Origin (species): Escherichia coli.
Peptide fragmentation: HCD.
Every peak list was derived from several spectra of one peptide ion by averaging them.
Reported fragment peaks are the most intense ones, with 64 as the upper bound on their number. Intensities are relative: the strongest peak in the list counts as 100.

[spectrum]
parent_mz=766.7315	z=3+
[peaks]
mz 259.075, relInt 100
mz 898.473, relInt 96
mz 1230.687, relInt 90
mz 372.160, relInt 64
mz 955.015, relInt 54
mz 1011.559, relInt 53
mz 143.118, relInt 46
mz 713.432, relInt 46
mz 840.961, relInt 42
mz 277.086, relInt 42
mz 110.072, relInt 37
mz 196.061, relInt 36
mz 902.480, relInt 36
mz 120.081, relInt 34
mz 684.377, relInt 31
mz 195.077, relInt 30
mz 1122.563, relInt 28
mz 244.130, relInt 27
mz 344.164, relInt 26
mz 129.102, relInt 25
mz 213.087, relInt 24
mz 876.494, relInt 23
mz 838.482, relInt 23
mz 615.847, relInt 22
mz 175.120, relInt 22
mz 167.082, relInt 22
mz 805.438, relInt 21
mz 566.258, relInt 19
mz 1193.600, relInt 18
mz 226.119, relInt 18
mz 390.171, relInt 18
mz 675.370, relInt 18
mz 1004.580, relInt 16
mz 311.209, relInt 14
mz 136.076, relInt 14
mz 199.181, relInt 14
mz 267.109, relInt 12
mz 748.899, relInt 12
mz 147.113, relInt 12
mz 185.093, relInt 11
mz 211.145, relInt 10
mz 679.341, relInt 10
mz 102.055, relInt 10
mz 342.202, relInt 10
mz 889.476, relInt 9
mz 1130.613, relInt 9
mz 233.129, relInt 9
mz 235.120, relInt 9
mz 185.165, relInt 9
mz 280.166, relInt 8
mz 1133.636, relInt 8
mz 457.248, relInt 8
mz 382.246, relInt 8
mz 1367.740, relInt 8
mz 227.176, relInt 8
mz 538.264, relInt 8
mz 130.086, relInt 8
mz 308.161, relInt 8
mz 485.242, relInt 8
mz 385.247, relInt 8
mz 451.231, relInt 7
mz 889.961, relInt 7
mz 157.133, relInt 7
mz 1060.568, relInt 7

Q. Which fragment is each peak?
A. 175.120: y1, 713.432: y6, 876.494: y7, 1133.636: y9, 1230.687: y10, 615.847: y10(2+), 1367.740: y11, 684.377: y11(2+), 748.899: y12(2+), 805.438: y13(2+), 840.961: y14(2+), 898.473: y15(2+), 955.015: y16(2+), 1011.559: y17(2+), 277.086: b2, 390.171: b3, 675.370: y11-H2O(2+), 889.476: y15-H2O(2+), 889.961: y15-NH3(2+), 213.087: b2-CH4SO, 259.075: b2-H2O, 372.160: b3-H2O, 485.242: b4-H2O, 102.055: a1, 199.181: int. LL-CO, 227.176: int. LL, 235.120: int. HP, 267.109: int. EH, 342.202: int. LLD, 451.231: int. AIEH, 110.072: Imm-H, 136.076: Imm-Y

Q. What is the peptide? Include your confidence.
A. EM[Oxidation]LLDAIEHPEKYPNLTIR (99%)

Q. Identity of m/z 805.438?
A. The ion y13(2+) gives the peak at m/z 805.438; it corresponds to the last 13 residues (IEHPEKYPNLTIR), charge 2+.

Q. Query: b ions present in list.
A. b2 and b3.